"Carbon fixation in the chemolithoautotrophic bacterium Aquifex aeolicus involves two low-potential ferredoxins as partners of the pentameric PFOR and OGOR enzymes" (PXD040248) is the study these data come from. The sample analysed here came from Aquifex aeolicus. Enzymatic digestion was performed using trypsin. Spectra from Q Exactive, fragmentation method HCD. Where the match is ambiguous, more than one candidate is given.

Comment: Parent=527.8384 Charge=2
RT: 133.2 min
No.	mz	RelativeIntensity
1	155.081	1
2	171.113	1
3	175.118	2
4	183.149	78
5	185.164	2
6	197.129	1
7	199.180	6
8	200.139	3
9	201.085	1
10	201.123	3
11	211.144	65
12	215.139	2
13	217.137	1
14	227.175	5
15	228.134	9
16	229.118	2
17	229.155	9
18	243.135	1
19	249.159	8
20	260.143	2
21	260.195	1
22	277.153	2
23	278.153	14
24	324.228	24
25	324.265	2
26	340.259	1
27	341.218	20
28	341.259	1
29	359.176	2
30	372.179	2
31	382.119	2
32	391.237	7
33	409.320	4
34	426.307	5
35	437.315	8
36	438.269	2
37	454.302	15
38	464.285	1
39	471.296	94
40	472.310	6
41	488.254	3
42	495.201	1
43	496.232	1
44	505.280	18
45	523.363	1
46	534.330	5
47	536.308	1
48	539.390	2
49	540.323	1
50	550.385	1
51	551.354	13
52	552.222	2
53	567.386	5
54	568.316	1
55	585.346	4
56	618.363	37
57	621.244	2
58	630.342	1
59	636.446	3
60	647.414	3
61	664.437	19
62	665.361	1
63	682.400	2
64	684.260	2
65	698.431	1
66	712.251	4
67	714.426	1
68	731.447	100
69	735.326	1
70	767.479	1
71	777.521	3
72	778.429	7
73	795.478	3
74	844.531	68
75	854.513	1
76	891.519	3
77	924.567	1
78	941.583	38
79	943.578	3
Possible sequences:
* IPLLINIMK (99%)
Modified residues: none | Chemical formula: C50H91N11O11S | Theoretical neutral mass: 1053.6620 Da | Intensity explained: 84% | Backbone bonds with an ion: 7 of 8 | Source protein: Pyruvate carboxylase n-terminal domain (pycB, O67483) | Residues: 418-426 | Protein's organism: Aquifex aeolicus | Precursor neutral mass: 1053.662 Da | Termini: one end was not made by the enzyme
Annotated peaks:
a(2): 183.149
internal LL-CO: 199.180
internal IN-CO: 200.139
b(2): 211.144
internal LL: 227.175
internal IN: 228.134
y(2)-H2O: 260.143
y(2): 278.153
b(3): 324.228
internal LLI: 340.259
internal LIN: 341.218
internal NIM: 359.176
y(3): 391.237
b(4): 437.315
internal LLIN: 454.302
y(8)++: 471.296
y(4)-NH3: 488.254
y(4): 505.280
internal PLLIN: 551.354
y(5): 618.363
a(6): 636.446
b(6)-NH3: 647.414
b(6): 664.437
y(6)-NH3: 714.426
y(6): 731.447
b(7): 777.521
y(7): 844.531
y(8): 941.583